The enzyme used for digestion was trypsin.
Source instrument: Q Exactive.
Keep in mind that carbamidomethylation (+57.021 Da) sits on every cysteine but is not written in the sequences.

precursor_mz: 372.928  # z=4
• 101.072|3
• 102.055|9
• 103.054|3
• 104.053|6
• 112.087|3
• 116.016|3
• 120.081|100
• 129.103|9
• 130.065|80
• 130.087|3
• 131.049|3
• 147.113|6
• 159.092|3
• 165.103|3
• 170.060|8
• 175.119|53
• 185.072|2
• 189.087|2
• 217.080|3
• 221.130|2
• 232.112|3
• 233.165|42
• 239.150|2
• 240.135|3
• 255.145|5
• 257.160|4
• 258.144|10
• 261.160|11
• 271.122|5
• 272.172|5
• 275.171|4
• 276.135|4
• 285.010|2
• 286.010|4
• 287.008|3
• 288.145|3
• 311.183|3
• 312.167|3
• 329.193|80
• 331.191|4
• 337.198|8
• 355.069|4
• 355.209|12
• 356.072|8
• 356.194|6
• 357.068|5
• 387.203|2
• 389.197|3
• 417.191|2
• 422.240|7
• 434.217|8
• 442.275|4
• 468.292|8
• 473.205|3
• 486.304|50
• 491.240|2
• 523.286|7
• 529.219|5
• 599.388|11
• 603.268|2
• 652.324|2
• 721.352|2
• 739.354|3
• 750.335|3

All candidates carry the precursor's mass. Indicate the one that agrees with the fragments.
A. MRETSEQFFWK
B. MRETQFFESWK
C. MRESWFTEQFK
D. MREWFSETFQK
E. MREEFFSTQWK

MREWFSETFQK, choice D. b and y ions that find a matching peak: 3 for A, 3 for B, 5 for C, 10 for D and 3 for E.

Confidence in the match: almost certain
Assigned peaks: immonium Q 101.072; immonium E 102.055; immonium M 104.053; immonium R-NH3 112.087; immonium F 120.081; y(1)-H2O+ 129.103; y(1)-NH3+ 130.087; y(1)+ 147.113; immonium W 159.092; y(2)-H2O+ 257.160; y(2)-NH3+ 258.144; b(2)-NH3+ 271.122; y(2)+ 275.171; b(2)+ 288.145; a(3)+ 389.197; b(3)+ 417.191; y(3)+ 422.240; y(4)+ 523.286; b(4)+ 603.268; y(5)+ 652.324; y(6)-H2O+ 721.352; y(6)+ 739.354; b(5)+ 750.335